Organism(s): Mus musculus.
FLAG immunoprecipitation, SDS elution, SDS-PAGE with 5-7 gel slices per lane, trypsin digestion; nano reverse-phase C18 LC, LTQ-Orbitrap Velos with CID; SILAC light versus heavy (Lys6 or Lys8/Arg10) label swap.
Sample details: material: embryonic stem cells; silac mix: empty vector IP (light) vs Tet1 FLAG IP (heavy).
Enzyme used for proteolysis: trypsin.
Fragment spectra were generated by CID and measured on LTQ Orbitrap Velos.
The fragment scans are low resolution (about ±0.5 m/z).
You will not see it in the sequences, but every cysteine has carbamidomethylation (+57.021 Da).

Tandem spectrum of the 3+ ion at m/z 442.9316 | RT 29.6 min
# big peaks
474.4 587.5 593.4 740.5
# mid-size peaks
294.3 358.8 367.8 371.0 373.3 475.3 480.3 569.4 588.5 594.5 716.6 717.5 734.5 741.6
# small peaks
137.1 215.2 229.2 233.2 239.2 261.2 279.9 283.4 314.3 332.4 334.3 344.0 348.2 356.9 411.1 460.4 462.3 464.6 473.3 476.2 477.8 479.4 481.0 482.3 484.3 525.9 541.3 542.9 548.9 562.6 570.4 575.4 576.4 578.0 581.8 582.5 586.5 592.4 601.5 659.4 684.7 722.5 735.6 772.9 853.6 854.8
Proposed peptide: K[Label:13C(6)15N(2)]VEDLFLTFAK[Label:13C(6)15N(2)] 99%
Mods: a heavy SILAC label on K1 and a heavy SILAC label on K11
Theoretical neutral mass: 1325.7566 Da
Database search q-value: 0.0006
Source protein: Spectrin alpha chain, non-erythrocytic 1 (Sptan1, P16546)
Protein's organism: Mus musculus
Residues whose order the peaks leave open: K1-D4, F9-K11
Identified fragments:
* 137.1 = y1-18
* 294.3 = y5(2+)
* 358.8 = y6-18(2+)
* 367.8 = y6(2+)
* 371.0 = b6(2+)
* 373.3 = y3
* 474.4 = y4
* 475.3 = y4+i
* 477.8 = b8(2+)
* 480.3 = b4
* 587.5 = y5
* 588.5 = y5+i
* 593.4 = b5
* 594.5 = b5+i
* 734.5 = y6
* 740.5 = b6
* 741.6 = b6+i
* 853.6 = b7